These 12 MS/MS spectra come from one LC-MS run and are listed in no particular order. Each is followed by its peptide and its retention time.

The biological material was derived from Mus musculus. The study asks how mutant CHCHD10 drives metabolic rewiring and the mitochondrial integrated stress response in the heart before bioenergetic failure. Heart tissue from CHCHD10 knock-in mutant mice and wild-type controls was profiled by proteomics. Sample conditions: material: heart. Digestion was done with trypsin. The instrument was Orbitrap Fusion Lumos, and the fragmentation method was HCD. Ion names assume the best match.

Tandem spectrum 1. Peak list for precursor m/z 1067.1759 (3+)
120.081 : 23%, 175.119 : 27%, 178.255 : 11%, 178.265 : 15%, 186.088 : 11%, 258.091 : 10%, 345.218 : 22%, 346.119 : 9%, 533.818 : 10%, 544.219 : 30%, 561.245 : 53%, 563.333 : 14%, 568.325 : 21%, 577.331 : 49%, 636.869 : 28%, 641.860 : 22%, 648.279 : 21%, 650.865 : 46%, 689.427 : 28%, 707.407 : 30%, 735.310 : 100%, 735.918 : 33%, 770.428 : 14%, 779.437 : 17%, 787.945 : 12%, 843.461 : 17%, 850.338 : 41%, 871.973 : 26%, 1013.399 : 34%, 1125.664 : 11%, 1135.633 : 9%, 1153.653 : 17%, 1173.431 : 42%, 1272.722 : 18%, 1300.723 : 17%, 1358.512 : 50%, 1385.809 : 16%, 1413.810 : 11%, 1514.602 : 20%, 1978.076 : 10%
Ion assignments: y_1 (175.119), y_4 (561.245), y_5 (648.279), y_6 (735.310), y_7 (850.338), y_8 (1013.399), y_9 (1173.431), y_11 (1358.512), y_13 (1514.602), b_3 (689.427), b_3^2 (345.218), b_6^2 (533.818), b_7 (1153.653), b_7^2 (577.331), b_8 (1300.723), b_8^2 (650.865), b_9 (1413.810), b_9^2 (707.407), b_10^2 (735.918), b_11^2 (779.437), b_12^2 (843.461), b_13^2 (871.973), y_4-17 (544.219), b_7-18^2 (568.325), b_8-18^2 (641.860), b_11-18^2 (770.428), a_7 (1125.664), a_8 (1272.722), a_9 (1385.809), internal-QG (186.088), internal-PC(cam) (258.091), internal-GQC(cam) (346.119), immonium F (120.081)
Call: (tmtpro)-RLDLTYSFLGSQGVGQC(cam)YDSSPC(cam)ER
Probability correct: 99%
tR = 73.2 min

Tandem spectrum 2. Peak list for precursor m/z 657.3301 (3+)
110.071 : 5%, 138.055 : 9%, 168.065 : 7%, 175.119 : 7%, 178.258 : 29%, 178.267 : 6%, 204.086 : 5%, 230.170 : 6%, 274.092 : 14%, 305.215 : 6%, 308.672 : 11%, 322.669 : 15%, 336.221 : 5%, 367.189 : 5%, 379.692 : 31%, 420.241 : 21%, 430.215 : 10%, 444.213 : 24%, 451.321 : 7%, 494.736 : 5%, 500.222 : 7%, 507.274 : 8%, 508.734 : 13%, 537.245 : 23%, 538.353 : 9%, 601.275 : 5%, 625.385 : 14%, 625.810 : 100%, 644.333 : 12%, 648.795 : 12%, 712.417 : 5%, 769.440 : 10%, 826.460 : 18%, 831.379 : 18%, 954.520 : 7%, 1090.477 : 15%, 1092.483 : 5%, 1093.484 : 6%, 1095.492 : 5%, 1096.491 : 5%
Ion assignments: y_1 (451.321), y_2 (538.353), y_3 (625.385), y_4 (712.417), y_5 (769.440), y_6 (826.460), y_8 (954.520), b_1 (420.241), b_2 (507.274), b_3 (644.333), b_3^2 (322.669), b_4^2 (379.692), b_5^2 (444.213), b_6^2 (508.734), b_7^2 (537.245), b_9^2 (601.275), b_6-17^2 (500.222), immonium H (110.071), cleaved tag (305.215)
Call: (tmtpro)-DSHNEEGAGGSSSK(tmtpro)
Probability correct: 99%
tR = 10.3 min

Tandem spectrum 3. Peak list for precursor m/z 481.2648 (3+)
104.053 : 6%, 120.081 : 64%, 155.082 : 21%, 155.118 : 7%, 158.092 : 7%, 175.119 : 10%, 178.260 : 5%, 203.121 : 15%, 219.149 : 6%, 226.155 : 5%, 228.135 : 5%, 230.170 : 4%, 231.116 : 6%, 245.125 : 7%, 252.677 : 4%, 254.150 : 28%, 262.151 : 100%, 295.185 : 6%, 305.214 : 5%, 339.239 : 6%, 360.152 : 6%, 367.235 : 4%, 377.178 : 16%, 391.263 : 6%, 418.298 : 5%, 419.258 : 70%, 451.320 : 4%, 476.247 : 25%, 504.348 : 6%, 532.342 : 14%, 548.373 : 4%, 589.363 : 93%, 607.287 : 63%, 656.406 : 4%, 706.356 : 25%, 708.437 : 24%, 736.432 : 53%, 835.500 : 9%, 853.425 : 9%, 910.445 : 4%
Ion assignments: y_1 (175.119), y_2 (262.151), y_3 (377.178), y_4 (476.247), y_5 (607.287), y_6 (706.356), y_7 (853.425), y_8 (910.445), b_1 (419.258), b_2 (532.342), b_3 (589.363), b_4 (736.432), b_5 (835.500), y_1-17 (158.092), y_2-17 (245.125), y_3-17 (360.152), a_1 (391.263), a_2 (504.348), a_4 (708.437), internal-VM-28 (203.121), internal-VM (231.116), immonium M (104.053), immonium F (120.081), cleaved tag (305.214)
Call: (tmtpro)-NIGFVMVDSR
Probability correct: 99%
tR = 63.5 min

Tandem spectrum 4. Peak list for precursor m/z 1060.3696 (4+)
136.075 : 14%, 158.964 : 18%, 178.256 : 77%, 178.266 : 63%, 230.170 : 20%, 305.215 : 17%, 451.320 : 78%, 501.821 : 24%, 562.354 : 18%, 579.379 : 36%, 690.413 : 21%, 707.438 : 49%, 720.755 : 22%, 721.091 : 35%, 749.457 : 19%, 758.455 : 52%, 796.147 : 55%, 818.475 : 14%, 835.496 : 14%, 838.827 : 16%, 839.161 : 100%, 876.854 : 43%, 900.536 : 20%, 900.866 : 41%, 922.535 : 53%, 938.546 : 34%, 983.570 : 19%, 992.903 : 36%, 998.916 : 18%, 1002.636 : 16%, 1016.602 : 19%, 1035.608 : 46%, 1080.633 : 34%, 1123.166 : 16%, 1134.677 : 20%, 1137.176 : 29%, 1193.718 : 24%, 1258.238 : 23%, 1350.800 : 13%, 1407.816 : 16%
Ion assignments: y_1 (451.320), y_2 (579.379), y_3 (707.438), y_4 (835.496), y_5 (922.535), y_6 (1035.608), y_7 (1134.677), b_3 (1002.636), b_3^2 (501.821), b_9^2 (1016.602), b_10^2 (1080.633), b_10^3 (720.755), b_11^2 (1137.176), b_11^3 (758.455), b_12^2 (1193.718), b_12^3 (796.147), b_13^2 (1258.238), b_13^3 (839.161), b_14^3 (876.854), b_15^3 (900.536), b_16^3 (938.546), b_17^3 (992.903), y_2-17 (562.354), y_3-17 (690.413), y_4-17 (818.475), immonium Y (136.075), cleaved tag (305.215), b_10^3+i (721.091), b_15^3+i (900.866)
Call: (tmtpro)-QK(tmtpro)HPEK(tmtpro)EIEQLIELANYQVLSQQQK(tmtpro)
Probability correct: 99%
tR = 96.8 min

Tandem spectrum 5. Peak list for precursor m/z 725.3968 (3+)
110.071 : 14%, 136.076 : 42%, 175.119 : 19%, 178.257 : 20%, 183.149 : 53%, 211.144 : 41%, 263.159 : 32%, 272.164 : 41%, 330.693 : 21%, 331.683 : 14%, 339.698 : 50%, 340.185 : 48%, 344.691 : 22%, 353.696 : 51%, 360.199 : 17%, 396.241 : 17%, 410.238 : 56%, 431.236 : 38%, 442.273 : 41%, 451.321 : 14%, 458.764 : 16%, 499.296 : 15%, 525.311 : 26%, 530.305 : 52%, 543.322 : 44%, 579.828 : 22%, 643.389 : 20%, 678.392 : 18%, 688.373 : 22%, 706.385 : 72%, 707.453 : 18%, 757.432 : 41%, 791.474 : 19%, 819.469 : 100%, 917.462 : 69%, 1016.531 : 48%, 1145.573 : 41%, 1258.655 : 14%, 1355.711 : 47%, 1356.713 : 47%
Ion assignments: y_1 (175.119), y_3 (360.199), y_4 (431.236), y_5 (530.305), y_6 (643.389), y_7 (757.432), y_8 (917.462), y_9 (1016.531), y_10 (1145.573), y_11 (1258.655), y_12 (1355.711), b_1 (442.273), b_2 (543.322), b_2^2 (272.164), b_3 (706.385), b_3^2 (353.696), b_4 (819.469), b_4^2 (410.238), b_5^2 (458.764), b_7^2 (579.828), b_2-18 (525.311), b_2-18^2 (263.159), b_3-18 (688.373), b_3-18^2 (344.691), a_3 (678.392), a_4 (791.474), internal-LP-28 (183.149), internal-LP (211.144), internal-PLE (340.185), immonium H (110.071), immonium Y (136.076), y_12+i (1356.713)
Call: (tmtpro)-HTYLPLEVC(cam)NIVAGQR
Probability correct: 99%
tR = 71.5 min

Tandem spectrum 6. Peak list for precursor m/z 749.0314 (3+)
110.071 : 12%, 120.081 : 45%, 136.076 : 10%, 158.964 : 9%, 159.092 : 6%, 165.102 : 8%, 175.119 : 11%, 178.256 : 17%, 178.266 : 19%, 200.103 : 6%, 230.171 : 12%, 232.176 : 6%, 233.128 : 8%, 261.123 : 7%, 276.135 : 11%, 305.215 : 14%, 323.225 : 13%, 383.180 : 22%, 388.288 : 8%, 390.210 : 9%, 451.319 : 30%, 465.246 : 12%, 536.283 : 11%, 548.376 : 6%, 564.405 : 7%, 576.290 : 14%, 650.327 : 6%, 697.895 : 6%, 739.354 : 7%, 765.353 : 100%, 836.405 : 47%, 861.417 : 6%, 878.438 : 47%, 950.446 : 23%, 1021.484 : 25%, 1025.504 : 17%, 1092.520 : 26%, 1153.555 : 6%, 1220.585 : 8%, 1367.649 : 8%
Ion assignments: y_1 (175.119), y_3 (390.210), y_4 (576.290), y_5 (739.354), y_6 (836.405), y_7 (950.446), y_8 (1021.484), y_9 (1092.520), y_10 (1220.585), y_11 (1367.649), b_1 (465.246), b_2 (536.283), b_3 (650.327), b_4 (765.353), b_5 (878.438), b_6 (1025.504), b_7 (1153.555), b_5-17 (861.417), internal-QA (200.103), internal-PY-28 (233.128), internal-PY (261.123), internal-FQ (276.135), immonium F (120.081), immonium Y (136.076), immonium W (159.092), cleaved tag (305.215)
Call: (tmtpro)-C(cam)ANDIFQAANPYWTNR
Probability correct: 99%
tR = 74.2 min

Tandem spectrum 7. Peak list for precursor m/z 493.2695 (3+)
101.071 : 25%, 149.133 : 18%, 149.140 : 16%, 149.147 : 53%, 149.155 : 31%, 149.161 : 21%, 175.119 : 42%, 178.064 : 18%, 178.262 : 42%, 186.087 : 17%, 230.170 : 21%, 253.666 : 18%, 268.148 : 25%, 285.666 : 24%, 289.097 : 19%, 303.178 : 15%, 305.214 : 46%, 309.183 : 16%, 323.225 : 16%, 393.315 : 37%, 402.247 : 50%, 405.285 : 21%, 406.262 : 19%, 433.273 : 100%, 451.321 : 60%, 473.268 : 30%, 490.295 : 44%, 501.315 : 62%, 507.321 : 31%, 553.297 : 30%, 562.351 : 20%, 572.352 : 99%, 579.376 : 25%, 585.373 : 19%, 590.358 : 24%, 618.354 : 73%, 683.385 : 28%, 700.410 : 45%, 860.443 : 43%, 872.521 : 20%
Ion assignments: y_1 (175.119), y_2 (303.178), y_3 (402.247), y_4 (501.315), y_5 (572.352), y_6 (700.410), y_7 (860.443), b_1 (433.273), b_2 (490.295), b_3 (618.354), y_6-17 (683.385), b_2-17 (473.268), a_3 (590.358), internal-GQ (186.087), internal-QC(cam) (289.097), immonium Q (101.071), cleaved tag (305.214)
Call: (tmtpro)-QGQC(cam)QAVVQR
Probability correct: 99%
tR = 13.7 min

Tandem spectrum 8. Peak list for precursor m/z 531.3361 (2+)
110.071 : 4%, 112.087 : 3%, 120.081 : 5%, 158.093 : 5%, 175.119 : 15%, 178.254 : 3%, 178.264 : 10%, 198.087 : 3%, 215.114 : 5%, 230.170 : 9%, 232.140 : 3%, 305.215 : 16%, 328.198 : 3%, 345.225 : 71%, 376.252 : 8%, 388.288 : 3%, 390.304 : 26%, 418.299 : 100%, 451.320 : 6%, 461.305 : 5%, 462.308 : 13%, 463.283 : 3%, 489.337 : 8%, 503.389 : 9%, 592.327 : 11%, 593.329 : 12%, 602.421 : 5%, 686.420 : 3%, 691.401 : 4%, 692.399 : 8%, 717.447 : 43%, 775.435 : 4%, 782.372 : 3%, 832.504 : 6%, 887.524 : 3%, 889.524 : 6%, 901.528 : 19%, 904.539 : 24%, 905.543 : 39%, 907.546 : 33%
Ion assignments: y_1 (175.119), y_2 (232.140), y_3 (345.225), y_6 (686.420), b_1 (376.252), b_2 (489.337), b_3 (602.421), b_4 (717.447), y_1-17 (158.093), y_2-17 (215.114), y_3-17 (328.198), immonium R-17 (112.087), cleaved tag (305.215)
Call: (tmtpro)-ALLDIGR
Probability correct: 98%
tR = 57.5 min

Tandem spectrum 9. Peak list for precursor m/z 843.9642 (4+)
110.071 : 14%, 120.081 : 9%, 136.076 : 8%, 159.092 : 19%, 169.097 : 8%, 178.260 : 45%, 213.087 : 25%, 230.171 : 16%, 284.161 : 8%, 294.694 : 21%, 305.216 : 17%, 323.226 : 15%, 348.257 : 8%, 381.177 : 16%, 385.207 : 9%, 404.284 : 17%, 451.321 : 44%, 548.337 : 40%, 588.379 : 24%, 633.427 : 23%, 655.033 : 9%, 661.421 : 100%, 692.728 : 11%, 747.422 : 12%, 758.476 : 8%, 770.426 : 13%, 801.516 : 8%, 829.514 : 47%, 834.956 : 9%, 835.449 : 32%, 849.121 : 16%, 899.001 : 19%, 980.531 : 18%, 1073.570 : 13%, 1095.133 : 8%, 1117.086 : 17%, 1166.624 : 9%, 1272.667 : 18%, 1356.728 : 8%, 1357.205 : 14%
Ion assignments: y_1 (451.321), y_2 (588.379), y_2^2 (294.694), y_9 (1356.728), y_13^2 (899.001), y_14^2 (980.531), y_15^2 (1073.570), y_16^2 (1117.086), y_17^2 (1166.624), y_19^2 (1272.667), b_1 (404.284), b_3 (548.337), b_4 (661.421), b_5 (758.476), b_6 (829.514), a_4 (633.427), a_6 (801.516), internal-PA (169.097), internal-PD (213.087), internal-PAPD (381.177), immonium H (110.071), immonium Y (136.076), immonium W (159.092), cleaved tag (305.216)
Call: (tmtpro)-VSGLPAPDVSWYLNGRPVQSDELHK(tmtpro)
Probability correct: 99%
tR = 77.0 min

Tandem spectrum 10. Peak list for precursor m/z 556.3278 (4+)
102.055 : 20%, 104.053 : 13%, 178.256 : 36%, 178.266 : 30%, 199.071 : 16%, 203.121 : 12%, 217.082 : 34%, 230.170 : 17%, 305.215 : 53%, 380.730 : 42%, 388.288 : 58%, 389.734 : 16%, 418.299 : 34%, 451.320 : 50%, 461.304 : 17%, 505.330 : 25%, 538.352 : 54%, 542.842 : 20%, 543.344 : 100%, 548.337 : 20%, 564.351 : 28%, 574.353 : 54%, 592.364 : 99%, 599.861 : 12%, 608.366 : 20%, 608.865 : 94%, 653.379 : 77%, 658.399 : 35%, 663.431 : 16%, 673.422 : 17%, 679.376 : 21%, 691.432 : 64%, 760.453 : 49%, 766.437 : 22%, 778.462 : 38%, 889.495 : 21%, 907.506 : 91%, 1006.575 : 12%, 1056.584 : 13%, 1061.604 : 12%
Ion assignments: y_1 (451.320), y_2 (538.352), y_3 (653.379), y_4^2 (543.344), y_5^2 (608.865), y_6^2 (658.399), y_8^2 (766.437), b_1 (418.299), b_2 (505.330), b_3 (592.364), b_4 (691.432), b_5 (778.462), b_6 (907.506), b_7 (1006.575), y_5-18^2 (599.861), b_3-18 (574.353), b_4-18 (673.422), b_5-18 (760.453), b_6-18 (889.495), internal-SE-18 (199.071), internal-SE (217.082), internal-K(tmtpro)D (548.337), internal-MK(tmtpro) (564.351), internal-MK(tmtpro)D (679.376), immonium E (102.055), immonium M (104.053), cleaved tag (305.215)
Call: (tmtpro)-ISSVSEVMK(tmtpro)DSK(tmtpro)
Probability correct: 99%
tR = 61.1 min

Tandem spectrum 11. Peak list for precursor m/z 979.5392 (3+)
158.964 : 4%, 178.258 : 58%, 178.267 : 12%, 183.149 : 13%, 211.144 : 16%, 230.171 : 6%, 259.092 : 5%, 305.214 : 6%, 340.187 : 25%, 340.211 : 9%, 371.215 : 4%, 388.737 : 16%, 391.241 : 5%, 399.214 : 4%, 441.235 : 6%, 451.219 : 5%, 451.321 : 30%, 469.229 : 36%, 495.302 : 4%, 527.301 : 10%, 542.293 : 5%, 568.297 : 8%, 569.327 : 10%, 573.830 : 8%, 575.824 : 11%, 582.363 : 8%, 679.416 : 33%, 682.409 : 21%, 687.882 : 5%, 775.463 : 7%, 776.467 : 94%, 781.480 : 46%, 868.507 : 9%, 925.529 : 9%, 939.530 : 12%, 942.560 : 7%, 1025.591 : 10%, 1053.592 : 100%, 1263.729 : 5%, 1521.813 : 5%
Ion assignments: y_1 (451.321), y_2 (582.363), y_3 (679.416), y_3^2 (340.211), y_4 (776.467), y_4^2 (388.737), y_5 (939.530), b_2 (569.327), b_3 (682.409), b_4 (781.480), b_5 (868.507), b_6 (925.529), b_7 (1053.592), b_9 (1263.729), b_11 (1521.813), a_7 (1025.591), internal-PL-28 (183.149), internal-PL (211.144), internal-EE (259.092), internal-PLE (340.187), internal-PLEE (469.229), internal-PLEEV (568.297), cleaved tag (305.214)
Call: (tmtpro)-TYLVSGQPLEEVITYYPPMK(tmtpro)
Probability correct: 99%
tR = 102.3 min

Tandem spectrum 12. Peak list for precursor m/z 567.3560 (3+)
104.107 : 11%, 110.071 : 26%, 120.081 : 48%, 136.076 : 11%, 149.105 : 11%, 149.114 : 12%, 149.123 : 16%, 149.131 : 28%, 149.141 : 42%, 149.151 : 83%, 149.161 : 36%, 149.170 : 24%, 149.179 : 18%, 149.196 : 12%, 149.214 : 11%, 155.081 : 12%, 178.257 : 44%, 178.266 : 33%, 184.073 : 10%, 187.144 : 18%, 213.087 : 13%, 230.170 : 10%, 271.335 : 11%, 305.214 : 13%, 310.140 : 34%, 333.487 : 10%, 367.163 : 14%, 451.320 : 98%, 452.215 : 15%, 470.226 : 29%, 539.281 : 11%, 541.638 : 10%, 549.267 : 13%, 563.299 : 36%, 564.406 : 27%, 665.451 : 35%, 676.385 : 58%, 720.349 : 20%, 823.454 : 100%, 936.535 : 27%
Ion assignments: y_1 (451.320), y_2 (564.406), y_3 (665.451), b_2 (563.299), b_3 (676.385), b_4 (823.454), b_5 (936.535), immonium F (120.081), cleaved tag (305.214)
Call: (tmtpro)-EEIFLVTLK(tmtpro)
Probability correct: 99%
tR = 92.5 min